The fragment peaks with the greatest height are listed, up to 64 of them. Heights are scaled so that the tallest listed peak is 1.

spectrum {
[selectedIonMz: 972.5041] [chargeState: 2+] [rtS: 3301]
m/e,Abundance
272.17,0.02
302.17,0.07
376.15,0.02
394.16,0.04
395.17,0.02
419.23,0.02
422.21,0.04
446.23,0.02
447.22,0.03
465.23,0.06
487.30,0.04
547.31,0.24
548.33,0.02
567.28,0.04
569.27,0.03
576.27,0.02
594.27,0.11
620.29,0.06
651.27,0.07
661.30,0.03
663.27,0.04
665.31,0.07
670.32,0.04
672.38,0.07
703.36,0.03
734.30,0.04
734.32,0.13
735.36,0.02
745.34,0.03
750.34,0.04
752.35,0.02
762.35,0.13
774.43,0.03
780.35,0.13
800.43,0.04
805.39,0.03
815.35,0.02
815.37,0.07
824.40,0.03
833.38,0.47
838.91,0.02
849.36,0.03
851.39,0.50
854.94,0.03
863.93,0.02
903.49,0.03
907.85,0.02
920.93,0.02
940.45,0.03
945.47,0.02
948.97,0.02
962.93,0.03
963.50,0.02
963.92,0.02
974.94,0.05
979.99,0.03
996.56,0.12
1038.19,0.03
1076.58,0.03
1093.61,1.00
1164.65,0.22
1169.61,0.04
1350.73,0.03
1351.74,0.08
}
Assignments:
302.17 b3
447.22 b4-H2O
465.23 b4
547.31 y10(2+)
567.28 int PVQNQ
576.27 b5-H2O
594.27 b5
672.38 y6
762.35 b6-H2O
780.35 b6
800.43 y7
833.38 b7-H2O
851.39 b7
863.93 y15-NH3(2+)
963.50 precursor-H2O(2+)
996.56 y9
1076.58 y10-NH3
1093.61 y10
1164.65 y11
1350.73 y12
Top hit: TVTYEWAPPVQNQALAR 0.98
Chemical formula: C88H134N24O26
Theoretical neutral mass: 1942.9901 Da
Mass error: +1.8 ppm
Backbone bonds with an ion: 8 of 16
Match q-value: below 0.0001
Source protein: Testin (TES, Q9UGI8)
Organism: Homo sapiens
Stretches of unproven order: T1-T3, P9-V10, N12-R17

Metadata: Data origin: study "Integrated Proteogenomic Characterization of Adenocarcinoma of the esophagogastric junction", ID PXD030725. The sample was taken from Homo sapiens. The digestion used trypsin. The data come from autoflex.